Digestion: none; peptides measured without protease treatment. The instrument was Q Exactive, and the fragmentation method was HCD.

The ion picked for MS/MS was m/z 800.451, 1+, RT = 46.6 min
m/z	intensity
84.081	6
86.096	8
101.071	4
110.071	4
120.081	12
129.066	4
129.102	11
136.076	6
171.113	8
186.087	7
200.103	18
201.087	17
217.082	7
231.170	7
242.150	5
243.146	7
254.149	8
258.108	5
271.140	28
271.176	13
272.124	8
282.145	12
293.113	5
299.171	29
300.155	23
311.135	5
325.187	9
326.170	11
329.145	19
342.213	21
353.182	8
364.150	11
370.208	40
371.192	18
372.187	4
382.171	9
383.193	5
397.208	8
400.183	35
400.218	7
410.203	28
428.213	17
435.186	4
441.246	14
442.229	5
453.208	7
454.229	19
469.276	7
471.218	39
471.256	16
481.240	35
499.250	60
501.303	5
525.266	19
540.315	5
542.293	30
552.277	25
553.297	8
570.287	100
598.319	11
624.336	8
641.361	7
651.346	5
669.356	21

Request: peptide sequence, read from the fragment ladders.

Precursor neutral mass is 799.444 Da (m/z 800.451, charge state 1+).

b series (read from the N-terminus; start 1.007, a proton):
b2 201.087: +200.080 = perhaps A + E, or C + P (order unknown)
b3 300.155: +99.068 = V
b4 371.192: +71.037 = A
b5 428.213: +57.021 = G
b6 499.250: +71.037 = A
b7 570.287: +71.037 = A
b8 669.356: +99.069 = V
Delta mass, final b ion to full peptide (MH+ minus water): 113.08 = L/I

Combined: <200.080>VAGAAVL. These steps give only the mass of each gap. L is written for L/I.

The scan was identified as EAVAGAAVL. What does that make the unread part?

200.080 Da is EA, whose residues add up to 200.080.
Its calculated mass is 799.444 Da, and the precursor gives 799.444.

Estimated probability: 0.99
Explained peaks: 231.170 is y2; 501.303 is y6; 201.087 is b2; 300.155 is b3; 371.192 is b4; 428.213 is b5; 499.250 is b6; 570.287 is b7; 669.356 is b8; 353.182 is b4-H2O; 410.203 is b5-H2O; 481.240 is b6-H2O; 552.277 is b7-H2O; 651.346 is b8-H2O; 400.218 is a5; 471.256 is a6; 542.293 is a7; 641.361 is a8; 200.103 is int(AGA); 242.150 is int(AVA); 271.140 is int(AGAA); 299.171 is int(AVAG); 86.096 is imm(L/I)